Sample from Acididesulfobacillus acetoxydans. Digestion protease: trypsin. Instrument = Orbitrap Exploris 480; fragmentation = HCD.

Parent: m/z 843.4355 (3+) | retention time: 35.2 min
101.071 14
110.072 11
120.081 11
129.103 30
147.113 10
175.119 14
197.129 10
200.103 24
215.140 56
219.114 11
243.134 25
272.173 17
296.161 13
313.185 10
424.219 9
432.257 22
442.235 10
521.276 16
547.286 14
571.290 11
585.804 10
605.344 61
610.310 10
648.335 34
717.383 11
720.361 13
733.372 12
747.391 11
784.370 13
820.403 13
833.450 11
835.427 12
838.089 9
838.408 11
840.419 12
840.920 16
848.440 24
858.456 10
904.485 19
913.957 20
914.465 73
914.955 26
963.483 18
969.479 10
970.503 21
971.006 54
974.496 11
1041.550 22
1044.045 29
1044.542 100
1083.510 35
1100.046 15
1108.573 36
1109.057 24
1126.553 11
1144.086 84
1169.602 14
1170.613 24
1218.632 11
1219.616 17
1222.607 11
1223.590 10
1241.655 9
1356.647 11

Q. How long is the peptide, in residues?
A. Residue count: 23.

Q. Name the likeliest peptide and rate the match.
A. EIAQFIFRPGFSTADTVTDISGR [very high]

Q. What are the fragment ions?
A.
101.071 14 imm. Q
110.072 11 unknown
120.081 11 imm. F
129.103 30 unknown
147.113 10 unknown
175.119 14 y1
197.129 10 unknown
200.103 24 unknown
215.140 56 a2
219.114 11 unknown
243.134 25 b2
272.173 17 unknown
296.161 13 b3-H2O
313.185 10 unknown
424.219 9 b4-H2O
432.257 22 y4
442.235 10 b4
521.276 16 unknown
547.286 14 y5
571.290 11 b5-H2O
585.804 10 unknown
605.344 61 unknown
610.310 10 unknown
648.335 34 y6
717.383 11 unknown
720.361 13 unknown
733.372 12 unknown
747.391 11 y7
784.370 13 unknown
820.403 13 unknown
833.450 11 unknown
835.427 12 unknown
838.089 9 unknown
838.408 11 unknown
840.419 12 y16(2+)
840.920 16 b15(2+)
848.440 24 y8
858.456 10 unknown
904.485 19 unknown
913.957 20 y17(2+)
914.465 73 unknown
914.955 26 unknown
963.483 18 y9
969.479 10 unknown
970.503 21 y18(2+)
971.006 54 unknown
974.496 11 unknown
1041.550 22 unknown
1044.045 29 y19(2+)
1044.542 100 unknown
1083.510 35 unknown
1100.046 15 unknown
1108.573 36 unknown
1109.057 24 unknown
1126.553 11 unknown
1144.086 84 unknown
1169.602 14 unknown
1170.613 24 unknown
1218.632 11 unknown
1219.616 17 unknown
1222.607 11 y12
1223.590 10 unknown
1241.655 9 unknown
1356.647 11 unknown

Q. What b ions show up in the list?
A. b2, b4 and b15.

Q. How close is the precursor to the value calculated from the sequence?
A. Calculation gives m/z 843.4308, hence an error of +5.5 ppm.

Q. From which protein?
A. Chemotaxis protein CheA (DEACI_0275, A0A8S0VYF8), residues 537 to 559.